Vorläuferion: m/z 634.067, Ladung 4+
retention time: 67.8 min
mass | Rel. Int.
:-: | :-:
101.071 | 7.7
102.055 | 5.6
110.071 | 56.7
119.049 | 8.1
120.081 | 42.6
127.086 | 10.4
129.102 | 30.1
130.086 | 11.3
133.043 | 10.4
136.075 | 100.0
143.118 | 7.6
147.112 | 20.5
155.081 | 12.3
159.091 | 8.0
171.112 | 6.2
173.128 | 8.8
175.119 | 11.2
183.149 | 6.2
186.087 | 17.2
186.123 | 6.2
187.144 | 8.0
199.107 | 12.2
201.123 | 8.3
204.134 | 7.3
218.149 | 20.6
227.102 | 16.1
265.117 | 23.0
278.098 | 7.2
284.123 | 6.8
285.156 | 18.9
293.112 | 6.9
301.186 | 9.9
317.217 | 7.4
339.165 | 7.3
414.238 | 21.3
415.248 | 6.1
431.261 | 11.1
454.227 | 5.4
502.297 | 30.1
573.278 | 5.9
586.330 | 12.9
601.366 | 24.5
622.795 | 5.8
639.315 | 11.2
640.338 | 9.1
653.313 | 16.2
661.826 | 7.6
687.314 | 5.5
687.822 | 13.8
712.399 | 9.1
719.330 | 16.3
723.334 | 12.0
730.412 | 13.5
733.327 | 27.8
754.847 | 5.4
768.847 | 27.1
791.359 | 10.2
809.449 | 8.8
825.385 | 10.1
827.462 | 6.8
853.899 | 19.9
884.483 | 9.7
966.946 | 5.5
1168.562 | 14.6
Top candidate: YEDLRGSVTFHC[Carbamidomethyl]ALGPEVANVAK, probability 99%
Modifications: carbamidomethylation on C12 | Formula: C111H173N31O35S | Calculated mass: 2532.2431 Da | Share of listed intensity explained: 78% | Residues whose order the peaks leave open: Y1-E2, D3-R5, G6-F10
Annotation: 147.112 -> y1; 218.149 -> y2; 317.217 -> y3; 431.261 -> y4; 502.297 -> y5; 601.366 -> y6; 301.186 -> y6(2+); 730.412 -> y7; 827.462 -> y8; 414.238 -> y8(2+); 884.483 -> y9; 293.112 -> b2; 339.165 -> b5(2+); 1168.562 -> b10; 653.313 -> b11(2+); 733.327 -> b12(2+); 768.847 -> b13(2+); 825.385 -> b14(2+); 853.899 -> b15(2+); 966.946 -> b17(2+); 129.102 -> y1-H2O; 130.086 -> y1-NH3; 201.123 -> y2-NH3; 712.399 -> y7-H2O; 809.449 -> y8-H2O; 265.117 -> a2; 127.086 -> int. GP-CO; 143.118 -> int. LG-CO; 155.081 -> int. GP; 171.112 -> int. LG; 186.087 -> int. AN; 199.107 -> int. PE-CO; 227.102 -> int. PE; 284.123 -> int. GPE; 285.156 -> int. VAN; 102.055 -> E immonium; 110.071 -> H immonium; 120.081 -> F immonium; 133.043 -> C(cam) immonium; 136.075 -> Y immonium

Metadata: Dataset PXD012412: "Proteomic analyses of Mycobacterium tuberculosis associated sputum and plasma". Organisms in this study: Mycobacterium tuberculosis and Homo sapiens. The sample: extract: FASP tryptic digest. Proteins were subjected to digestion with trypsin. Instrument = Q Exactive; fragmentation = HCD.